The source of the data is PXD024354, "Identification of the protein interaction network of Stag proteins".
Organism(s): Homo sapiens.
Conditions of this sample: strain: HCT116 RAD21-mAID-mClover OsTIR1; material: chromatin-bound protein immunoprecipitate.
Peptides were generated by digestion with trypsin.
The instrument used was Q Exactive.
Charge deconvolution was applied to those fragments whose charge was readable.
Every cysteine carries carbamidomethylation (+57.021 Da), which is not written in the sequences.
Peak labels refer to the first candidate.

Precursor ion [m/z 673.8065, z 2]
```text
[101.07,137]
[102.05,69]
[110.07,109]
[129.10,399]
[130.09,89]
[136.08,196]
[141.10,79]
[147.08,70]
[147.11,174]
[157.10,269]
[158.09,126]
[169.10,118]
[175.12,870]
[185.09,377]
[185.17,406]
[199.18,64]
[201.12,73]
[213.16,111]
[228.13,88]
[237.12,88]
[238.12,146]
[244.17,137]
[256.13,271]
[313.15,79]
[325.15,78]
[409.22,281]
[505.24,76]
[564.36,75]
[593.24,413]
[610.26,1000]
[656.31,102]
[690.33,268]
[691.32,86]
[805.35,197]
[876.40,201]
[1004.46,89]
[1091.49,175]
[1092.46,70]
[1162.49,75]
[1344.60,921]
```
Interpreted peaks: 175.12 [y1] | 505.24 [y4] | 690.33 [y6] | 805.35 [y7] | 876.40 [y8] | 1004.46 [y9] | 1091.49 [y10] | 185.09 [b2] | 256.13 [b3] | 158.09 [y1-NH3] | 238.12 [b3-H2O] | 325.15 [b4-H2O] | 157.10 [a2] | 228.13 [a3] | 101.07 [immonium Q]
Proposed sequence: SPASQADGQSGWR
Conf.: 99%
Modified residues: none; Formula: C55H83N19O21; Calculated mass: 1345.6011 Da; Error: -2.0 ppm; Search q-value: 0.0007; From protein: Transcriptional repressor NF-X1 (NFX1, Q12986); Species: Homo sapiens; Precursor neutral mass: 1345.598 Da; Residues the ladder does not order: S1-P2, G8-Q9, S10-W12